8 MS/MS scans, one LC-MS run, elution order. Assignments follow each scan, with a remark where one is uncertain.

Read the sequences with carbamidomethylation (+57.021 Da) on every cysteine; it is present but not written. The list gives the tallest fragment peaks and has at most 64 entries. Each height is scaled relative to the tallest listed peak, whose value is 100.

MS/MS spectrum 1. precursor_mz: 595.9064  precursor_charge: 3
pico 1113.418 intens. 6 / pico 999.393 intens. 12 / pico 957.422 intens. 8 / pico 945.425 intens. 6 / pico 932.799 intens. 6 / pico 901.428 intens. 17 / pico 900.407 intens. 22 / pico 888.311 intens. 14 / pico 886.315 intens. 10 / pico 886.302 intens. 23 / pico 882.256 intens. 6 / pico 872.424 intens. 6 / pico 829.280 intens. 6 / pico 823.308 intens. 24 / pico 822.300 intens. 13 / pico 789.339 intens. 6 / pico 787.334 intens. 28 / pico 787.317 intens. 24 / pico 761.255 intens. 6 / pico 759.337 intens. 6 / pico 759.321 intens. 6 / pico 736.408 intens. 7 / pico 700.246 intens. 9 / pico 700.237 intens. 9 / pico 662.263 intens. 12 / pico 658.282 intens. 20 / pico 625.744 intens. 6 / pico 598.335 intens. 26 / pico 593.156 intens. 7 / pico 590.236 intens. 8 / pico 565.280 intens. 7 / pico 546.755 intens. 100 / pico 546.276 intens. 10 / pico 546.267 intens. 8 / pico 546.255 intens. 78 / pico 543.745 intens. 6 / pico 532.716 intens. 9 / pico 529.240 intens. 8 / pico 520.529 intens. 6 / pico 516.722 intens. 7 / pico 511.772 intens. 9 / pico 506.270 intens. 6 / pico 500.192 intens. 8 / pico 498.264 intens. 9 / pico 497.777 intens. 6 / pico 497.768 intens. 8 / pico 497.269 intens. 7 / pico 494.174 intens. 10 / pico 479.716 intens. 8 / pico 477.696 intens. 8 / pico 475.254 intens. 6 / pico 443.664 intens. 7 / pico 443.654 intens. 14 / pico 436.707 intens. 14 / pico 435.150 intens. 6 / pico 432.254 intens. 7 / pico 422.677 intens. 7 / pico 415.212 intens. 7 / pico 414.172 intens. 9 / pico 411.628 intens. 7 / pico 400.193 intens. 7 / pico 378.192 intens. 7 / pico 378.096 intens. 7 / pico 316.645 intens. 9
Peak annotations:
b3	400.19
y6^2	443.65
y7^2	500.19
b4	529.24
b9^2	543.75
p-17^3	590.24
b5	658.28
y4	700.24
a6	759.32
b6	787.32
y6-64	822.30
y5	829.28
y6	886.30
b7	900.41
b8	957.42
y7	999.39
First choice: DQREEELGEY(ph)YM(ox)K
Est. probability: 0.55
Other contenders: DQREEELGEYY(ph)M(ox)K, 0.40
The doubt is over which residue is modified.
From protein: Transcription elongation factor SPT5 (SUPT5H, O00267)

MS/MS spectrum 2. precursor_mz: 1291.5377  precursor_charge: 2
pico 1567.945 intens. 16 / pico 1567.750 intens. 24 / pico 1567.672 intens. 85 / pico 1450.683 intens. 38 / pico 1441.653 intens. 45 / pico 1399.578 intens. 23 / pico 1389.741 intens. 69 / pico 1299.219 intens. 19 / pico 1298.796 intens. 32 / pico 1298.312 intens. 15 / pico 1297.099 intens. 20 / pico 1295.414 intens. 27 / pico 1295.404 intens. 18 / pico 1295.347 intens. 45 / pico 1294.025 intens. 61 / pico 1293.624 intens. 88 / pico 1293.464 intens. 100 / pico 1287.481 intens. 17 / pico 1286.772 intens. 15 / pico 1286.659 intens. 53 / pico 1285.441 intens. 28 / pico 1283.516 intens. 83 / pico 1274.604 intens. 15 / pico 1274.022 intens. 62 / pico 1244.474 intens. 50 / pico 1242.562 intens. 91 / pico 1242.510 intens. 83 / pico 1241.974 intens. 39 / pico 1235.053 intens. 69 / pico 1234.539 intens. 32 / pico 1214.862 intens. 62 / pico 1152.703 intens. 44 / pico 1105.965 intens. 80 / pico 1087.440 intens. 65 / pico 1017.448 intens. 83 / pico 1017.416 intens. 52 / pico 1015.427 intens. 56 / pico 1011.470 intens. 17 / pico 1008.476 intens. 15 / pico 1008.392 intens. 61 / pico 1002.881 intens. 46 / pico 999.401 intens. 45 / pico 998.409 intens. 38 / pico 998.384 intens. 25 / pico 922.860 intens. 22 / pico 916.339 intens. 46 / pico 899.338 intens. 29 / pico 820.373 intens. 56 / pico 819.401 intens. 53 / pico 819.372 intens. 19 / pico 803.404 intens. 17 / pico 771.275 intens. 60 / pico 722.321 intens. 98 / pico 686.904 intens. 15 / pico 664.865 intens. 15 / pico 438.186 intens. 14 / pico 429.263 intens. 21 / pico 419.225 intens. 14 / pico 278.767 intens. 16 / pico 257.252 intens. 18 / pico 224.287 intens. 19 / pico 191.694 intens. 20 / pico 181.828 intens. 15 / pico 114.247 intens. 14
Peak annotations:
y6	722.32
b7-17	771.28
y7	819.37
b8-17	899.34
b9-17	998.41
b9	1015.43
y20-17^2	1017.45
y9	1087.44
y21^2	1105.97
p-98^2	1242.56
y13	1399.58
y15	1567.67
First choice: QENCGAQQVPAGPGTST(ph)PPSS(ph)PVR
Est. probability: 0.50
Other contenders: QENCGAQQVPAGPGTS(ph)TPPSS(ph)PVR, 0.20; QENCGAQQVPAGPGTST(ph)PPS(ph)SPVR, 0.10; QENCGAQQVPAGPGT(ph)STPPSS(ph)PVR, 0.05; something unlisted, 0.15
The doubt is over which residue is modified.
From protein: tRNA-dihydrouridine(47) synthase [NAD(P)(+)]-like (DUS3L, Q96G46)

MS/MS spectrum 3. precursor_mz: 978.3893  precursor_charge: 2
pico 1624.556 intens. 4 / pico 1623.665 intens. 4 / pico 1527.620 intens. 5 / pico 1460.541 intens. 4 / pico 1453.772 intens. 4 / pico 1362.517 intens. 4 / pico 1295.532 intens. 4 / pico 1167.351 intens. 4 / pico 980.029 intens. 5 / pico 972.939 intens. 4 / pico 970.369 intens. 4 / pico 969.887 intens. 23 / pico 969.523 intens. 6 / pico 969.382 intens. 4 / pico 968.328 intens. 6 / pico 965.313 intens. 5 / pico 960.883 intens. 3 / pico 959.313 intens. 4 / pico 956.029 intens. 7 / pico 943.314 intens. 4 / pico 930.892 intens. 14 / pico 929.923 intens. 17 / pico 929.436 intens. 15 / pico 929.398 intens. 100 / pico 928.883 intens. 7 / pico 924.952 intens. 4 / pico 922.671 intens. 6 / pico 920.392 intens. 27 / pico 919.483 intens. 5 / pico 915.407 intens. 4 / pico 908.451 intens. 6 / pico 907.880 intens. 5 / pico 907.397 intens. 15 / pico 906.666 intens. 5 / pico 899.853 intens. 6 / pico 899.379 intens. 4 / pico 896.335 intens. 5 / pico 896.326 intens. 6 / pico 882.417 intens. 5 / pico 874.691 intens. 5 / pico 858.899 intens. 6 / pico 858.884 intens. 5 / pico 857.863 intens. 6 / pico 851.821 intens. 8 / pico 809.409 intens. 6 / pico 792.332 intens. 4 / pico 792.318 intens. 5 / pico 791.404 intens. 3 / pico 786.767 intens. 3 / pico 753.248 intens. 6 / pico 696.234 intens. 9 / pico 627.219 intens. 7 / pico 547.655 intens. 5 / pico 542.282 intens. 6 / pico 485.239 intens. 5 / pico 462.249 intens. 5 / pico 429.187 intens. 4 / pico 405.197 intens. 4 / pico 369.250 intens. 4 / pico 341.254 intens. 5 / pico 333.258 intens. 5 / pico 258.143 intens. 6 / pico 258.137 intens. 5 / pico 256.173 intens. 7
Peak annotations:
y4	462.25
b9^2	547.66
b5	627.22
b6-98	696.23
b7-98	753.25
y7	791.40
b16-18^2	896.33
p-98^2	929.40
p-18^2	969.38
p-17^2	969.89
y14-18	1527.62
First choice: RSS(ph)DTS(ph)GNEASEIESVK
Est. probability: 0.30
Other contenders: RSSDT(ph)S(ph)GNEASEIESVK, 0.25; RS(ph)SDTS(ph)GNEASEIESVK, 0.20; something unlisted, 0.25
The doubt is over which residue is modified.

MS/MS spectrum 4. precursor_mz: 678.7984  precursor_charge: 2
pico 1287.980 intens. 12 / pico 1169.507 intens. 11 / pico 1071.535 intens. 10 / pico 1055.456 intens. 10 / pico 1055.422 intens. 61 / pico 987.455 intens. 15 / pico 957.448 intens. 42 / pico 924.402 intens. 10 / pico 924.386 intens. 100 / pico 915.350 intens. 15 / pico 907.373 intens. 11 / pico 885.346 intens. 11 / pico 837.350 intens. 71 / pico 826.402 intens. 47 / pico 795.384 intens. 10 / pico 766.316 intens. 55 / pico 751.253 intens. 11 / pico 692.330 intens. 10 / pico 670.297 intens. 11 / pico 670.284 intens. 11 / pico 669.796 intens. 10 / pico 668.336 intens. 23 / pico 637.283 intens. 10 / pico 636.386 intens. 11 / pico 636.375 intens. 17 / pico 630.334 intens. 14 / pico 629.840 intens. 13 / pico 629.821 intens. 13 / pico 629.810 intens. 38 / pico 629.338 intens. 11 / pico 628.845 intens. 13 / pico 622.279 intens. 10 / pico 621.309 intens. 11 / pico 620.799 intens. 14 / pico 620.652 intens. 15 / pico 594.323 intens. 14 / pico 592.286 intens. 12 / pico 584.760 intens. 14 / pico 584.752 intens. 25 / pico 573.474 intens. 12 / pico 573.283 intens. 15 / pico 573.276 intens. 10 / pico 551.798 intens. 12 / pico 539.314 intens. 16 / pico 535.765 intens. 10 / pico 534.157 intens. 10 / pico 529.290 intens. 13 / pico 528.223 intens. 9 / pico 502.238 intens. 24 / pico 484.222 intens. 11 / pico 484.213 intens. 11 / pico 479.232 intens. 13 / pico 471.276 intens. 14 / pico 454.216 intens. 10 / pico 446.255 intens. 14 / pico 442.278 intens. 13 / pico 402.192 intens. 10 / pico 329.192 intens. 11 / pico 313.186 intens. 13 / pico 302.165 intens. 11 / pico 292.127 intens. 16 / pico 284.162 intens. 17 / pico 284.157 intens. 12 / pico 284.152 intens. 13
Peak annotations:
b3-18	284.16
b3	302.17
y9-98^2	479.23
b5-18	502.24
y9^2	528.22
y10-98^2	535.77
b6-18	573.28
y10^2	584.76
p-98^2	629.81
y6-98	668.34
p-18^2	669.80
p-17^2	670.28
p-18^2 isotope	670.30
y6	766.32
y8-98	826.40
y7	837.35
y8-17	907.37
y8	924.39
y9-98	957.45
b10-98	987.46
y9	1055.42
First choice: TSLMSAES(ph)PTPR
Est. probability: 0.50
Other contenders: TSLMSAESPT(ph)PR, 0.50
The doubt is over which residue is modified.
From protein: Presenilin-2 (PSEN2, P49810)

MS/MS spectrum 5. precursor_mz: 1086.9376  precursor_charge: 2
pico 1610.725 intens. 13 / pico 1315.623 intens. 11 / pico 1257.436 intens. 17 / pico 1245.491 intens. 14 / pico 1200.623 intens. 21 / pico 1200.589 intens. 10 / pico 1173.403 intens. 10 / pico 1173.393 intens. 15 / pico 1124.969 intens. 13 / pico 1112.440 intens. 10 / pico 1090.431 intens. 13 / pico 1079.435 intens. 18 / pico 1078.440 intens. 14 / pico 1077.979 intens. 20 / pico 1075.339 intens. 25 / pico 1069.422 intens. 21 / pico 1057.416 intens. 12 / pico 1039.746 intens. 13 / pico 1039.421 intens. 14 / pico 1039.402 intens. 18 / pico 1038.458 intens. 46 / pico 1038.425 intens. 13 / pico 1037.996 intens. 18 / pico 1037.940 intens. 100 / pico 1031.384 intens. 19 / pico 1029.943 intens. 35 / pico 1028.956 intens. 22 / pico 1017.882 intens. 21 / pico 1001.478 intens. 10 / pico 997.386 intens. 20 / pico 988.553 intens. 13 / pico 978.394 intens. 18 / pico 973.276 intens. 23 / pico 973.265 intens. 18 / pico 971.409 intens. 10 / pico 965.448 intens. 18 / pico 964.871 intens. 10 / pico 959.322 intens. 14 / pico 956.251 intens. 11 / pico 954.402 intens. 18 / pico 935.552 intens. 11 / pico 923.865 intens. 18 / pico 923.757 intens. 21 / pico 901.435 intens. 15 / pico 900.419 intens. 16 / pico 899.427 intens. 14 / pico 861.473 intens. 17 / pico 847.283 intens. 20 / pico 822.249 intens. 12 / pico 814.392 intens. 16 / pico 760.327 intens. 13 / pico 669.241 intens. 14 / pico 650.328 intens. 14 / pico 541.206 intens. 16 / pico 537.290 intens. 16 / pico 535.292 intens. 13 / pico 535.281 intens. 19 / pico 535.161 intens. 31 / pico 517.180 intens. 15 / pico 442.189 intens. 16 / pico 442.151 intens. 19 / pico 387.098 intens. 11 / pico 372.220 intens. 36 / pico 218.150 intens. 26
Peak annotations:
y3	372.22
b5-98	535.16
y4	535.29
y7	899.43
y16-18^2	954.40
b8-17	956.25
b8	973.28
p-98^2	1037.94
b10	1173.39
y10	1200.59
b11-17	1257.44
y11	1315.62
First choice: SCSMS(ph)PQDTVTSYNYPQK
Est. probability: 0.50
Other contenders: S(ph)CSMSPQDTVTSYNYPQK, 0.40; something unlisted, 0.10
The doubt is over which residue is modified.
From protein: UDP-N-acetylglucosamine transferase subunit ALG13 (ALG13, Q9NP73)

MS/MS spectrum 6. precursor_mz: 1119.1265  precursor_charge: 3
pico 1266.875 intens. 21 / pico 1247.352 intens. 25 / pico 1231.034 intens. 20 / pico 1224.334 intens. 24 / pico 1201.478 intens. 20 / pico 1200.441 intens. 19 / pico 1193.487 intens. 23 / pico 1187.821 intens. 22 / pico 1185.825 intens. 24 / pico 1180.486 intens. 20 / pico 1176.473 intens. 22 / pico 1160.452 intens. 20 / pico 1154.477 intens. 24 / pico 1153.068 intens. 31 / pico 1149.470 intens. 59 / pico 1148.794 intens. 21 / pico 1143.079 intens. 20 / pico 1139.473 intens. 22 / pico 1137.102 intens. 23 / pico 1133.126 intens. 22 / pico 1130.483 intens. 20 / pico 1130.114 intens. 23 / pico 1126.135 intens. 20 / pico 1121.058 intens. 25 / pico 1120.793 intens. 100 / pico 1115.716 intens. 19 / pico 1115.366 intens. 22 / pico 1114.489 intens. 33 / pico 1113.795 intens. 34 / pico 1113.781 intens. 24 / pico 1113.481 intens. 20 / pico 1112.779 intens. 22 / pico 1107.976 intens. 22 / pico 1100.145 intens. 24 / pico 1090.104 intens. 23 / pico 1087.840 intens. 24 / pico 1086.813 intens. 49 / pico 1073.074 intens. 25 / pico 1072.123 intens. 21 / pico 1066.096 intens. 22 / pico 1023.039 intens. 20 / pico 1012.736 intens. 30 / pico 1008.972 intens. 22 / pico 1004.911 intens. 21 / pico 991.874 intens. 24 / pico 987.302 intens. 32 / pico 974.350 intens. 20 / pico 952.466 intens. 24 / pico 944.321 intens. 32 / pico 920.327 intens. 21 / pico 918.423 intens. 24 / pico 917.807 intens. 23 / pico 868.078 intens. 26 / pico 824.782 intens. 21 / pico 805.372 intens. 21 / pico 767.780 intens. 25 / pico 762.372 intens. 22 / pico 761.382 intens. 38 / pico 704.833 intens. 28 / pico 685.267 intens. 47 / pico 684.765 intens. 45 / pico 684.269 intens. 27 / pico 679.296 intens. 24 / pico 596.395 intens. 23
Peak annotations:
y11^2	684.27
b12^2	704.83
b13^2	761.38
y13^2	824.78
y15^2	917.81
y16^2	974.35
b21^2	1231.03
First choice: DIDHETVVEEQIIGENS(ph)PPDYS(ph)EYMTGK
Est. probability: 0.15
Other contenders: DIDHETVVEEQIIGENS(ph)PPDY(ph)SEYMTGK, 0.10; IKT(ph)EPKQMHEDYCFQCGDGGELVMCDK, 0.10; DIDHETVVEEQIIGENSPPDY(ph)SEY(ph)MTGK, 0.05; something unlisted, 0.60

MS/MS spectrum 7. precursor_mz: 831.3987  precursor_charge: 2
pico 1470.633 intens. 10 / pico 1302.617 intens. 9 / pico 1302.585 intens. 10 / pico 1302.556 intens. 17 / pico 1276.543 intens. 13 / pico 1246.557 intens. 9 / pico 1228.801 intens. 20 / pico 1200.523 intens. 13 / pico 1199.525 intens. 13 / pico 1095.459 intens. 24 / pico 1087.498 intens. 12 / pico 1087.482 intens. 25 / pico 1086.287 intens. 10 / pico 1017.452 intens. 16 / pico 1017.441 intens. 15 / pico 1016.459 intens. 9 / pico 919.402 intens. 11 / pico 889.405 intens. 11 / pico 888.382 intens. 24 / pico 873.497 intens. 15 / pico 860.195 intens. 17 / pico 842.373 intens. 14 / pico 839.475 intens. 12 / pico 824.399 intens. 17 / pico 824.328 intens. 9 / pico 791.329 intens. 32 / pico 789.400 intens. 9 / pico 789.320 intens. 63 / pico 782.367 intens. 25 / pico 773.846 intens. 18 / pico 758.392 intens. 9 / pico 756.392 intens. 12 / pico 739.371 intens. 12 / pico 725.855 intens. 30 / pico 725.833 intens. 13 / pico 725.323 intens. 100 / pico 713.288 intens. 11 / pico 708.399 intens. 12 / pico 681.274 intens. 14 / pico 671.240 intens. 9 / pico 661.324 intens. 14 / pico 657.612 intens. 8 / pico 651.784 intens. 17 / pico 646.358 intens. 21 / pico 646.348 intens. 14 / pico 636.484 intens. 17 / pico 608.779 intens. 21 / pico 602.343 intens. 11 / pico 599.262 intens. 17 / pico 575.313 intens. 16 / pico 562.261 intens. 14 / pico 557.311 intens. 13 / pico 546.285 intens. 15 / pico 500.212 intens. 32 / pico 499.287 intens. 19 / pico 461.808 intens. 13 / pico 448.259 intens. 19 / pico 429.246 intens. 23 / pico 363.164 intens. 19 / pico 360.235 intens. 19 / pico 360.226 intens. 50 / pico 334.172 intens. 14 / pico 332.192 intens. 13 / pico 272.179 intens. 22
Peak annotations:
b3	360.23
internal-FSQ	363.16
b4-18	429.25
y7-17^2	500.21
y4	546.29
b5-18	557.31
b5	575.31
y9-18^2	599.26
b6	646.36
y10^2	651.78
y11^2	725.32
b7-18	756.39
y5	789.32
b8	873.50
y6	888.38
y7	1016.46
y8	1087.48
y10	1302.59
b12-17	1470.63
First choice: VLFSQAQVY(ph)ELER
Est. probability: 0.99
Modified residues: phosphorylation on Y9

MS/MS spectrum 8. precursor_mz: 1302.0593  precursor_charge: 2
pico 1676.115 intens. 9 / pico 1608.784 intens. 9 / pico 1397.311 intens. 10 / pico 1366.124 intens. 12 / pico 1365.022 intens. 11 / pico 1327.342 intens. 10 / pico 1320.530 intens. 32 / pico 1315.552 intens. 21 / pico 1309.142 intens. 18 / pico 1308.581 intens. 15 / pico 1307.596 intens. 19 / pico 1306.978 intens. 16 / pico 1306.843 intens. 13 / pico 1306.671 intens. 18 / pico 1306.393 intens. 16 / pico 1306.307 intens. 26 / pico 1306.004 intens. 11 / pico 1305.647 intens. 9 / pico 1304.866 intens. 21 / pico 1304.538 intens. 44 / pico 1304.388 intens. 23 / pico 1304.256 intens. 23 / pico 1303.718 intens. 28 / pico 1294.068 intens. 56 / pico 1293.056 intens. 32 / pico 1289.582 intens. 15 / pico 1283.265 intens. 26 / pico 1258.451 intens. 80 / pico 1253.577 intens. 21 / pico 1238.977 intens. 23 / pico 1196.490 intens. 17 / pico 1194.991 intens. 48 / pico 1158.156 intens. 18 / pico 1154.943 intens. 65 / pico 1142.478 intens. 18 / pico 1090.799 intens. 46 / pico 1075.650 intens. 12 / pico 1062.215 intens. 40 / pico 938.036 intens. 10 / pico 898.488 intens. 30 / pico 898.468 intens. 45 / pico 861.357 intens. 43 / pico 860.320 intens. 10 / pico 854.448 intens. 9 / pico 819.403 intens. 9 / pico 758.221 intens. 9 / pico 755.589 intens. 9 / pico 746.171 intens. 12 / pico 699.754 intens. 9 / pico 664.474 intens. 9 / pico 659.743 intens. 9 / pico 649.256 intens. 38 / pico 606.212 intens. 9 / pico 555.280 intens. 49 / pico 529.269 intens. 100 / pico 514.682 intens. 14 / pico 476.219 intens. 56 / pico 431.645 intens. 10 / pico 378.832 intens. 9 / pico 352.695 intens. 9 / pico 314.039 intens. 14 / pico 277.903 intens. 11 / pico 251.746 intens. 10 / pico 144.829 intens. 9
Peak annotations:
y5	555.28
y8	898.47
b9	1142.48
y11	1289.58
p-18^2	1293.06
First choice: VLAEDEELY(ph)GDFEDLETGDVHK
Est. probability: 0.60
Other contenders: something unlisted, 0.40

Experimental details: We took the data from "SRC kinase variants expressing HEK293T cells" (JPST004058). The sample is from Homo sapiens. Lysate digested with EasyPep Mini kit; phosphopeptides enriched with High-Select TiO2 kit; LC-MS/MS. Conditions of this sample: strain: HEK293T; material: cell lysate; extract: TiO2 phosphopeptide enrichment. Peptides were generated by digestion with trypsin.